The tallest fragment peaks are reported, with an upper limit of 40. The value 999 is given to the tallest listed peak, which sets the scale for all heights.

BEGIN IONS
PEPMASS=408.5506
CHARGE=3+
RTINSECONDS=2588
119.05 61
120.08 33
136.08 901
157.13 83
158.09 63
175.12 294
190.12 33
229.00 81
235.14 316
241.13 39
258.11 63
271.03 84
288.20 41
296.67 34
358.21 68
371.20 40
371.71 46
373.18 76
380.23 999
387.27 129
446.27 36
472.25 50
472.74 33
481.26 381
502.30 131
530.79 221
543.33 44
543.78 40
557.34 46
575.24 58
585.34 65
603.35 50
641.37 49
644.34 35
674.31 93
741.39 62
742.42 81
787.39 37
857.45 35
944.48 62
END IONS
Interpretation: YVSDTRDVLR
Match confidence: secure
PTMs: none | Formula: C52H86N16O18 | Theoretical neutral mass: 1222.6306 Da | Mass error: -0.5 ppm | Backbone bonds with an ion: 7 of 9 | Order not fixed by the main ion series: S3-D4, T5-R6
Ion assignments: 380.23 y6 2+, 136.08 Y immonium, 481.26 y8 2+, 235.14 a2, 175.12 y1, 530.79 y9 2+, 502.30 y4, 387.27 y3, 742.42 y6-NH3, 373.18 int DTR, 158.09 y1-NH3, 944.48 y8-NH3, 472.25 y8-H2O 2+, 641.37 y5-NH3, 371.71 y6-NH3 2+, 288.20 y2, 857.45 y7-NH3, 472.74 y8-NH3 2+

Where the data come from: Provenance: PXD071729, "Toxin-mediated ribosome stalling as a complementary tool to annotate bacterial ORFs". The sample was taken from Mycobacterium tuberculosis H37Rv. Digestion enzyme: trypsin. The instrument in this experiment was Orbitrap Eclipse.